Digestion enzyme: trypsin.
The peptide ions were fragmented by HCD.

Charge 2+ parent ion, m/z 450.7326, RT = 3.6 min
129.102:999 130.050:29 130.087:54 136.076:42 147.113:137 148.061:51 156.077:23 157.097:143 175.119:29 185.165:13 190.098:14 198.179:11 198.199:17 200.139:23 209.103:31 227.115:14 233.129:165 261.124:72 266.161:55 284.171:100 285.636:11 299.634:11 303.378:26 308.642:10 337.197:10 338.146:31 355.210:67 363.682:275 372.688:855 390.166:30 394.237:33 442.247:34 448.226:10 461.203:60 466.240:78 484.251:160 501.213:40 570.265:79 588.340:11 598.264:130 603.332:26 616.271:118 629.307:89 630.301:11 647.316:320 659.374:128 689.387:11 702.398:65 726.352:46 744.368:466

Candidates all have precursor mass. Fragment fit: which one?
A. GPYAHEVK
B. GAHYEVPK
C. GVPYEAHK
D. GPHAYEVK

Selected: C, GVPYEAHK.

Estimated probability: 0.99
Peaks accounted for: a2 at 129.10 | y6²⁺ at 372.69 | y6 at 744.37 | y5 at 647.32 | y6-H2O²⁺ at 363.68 | int(PY-CO) at 233.13 | y4 at 484.25 | b2 at 157.10 | y1 at 147.11 | int(PYEAH) at 598.26 | y2 at 284.17 | y5-H2O at 629.31 | y4-H2O at 466.24 | int(PY) at 261.12 | y3 at 355.21 | int(PYEA) at 461.20 | y2-H2O at 266.16 | y1-NH3 at 130.09 | y6-H2O at 726.35 | immonium Y at 136.08 | int(YEAH) at 501.21 | int(EAH) at 338.15 | int(AH) at 209.10 | int(PYE) at 390.17 | y3-H2O at 337.20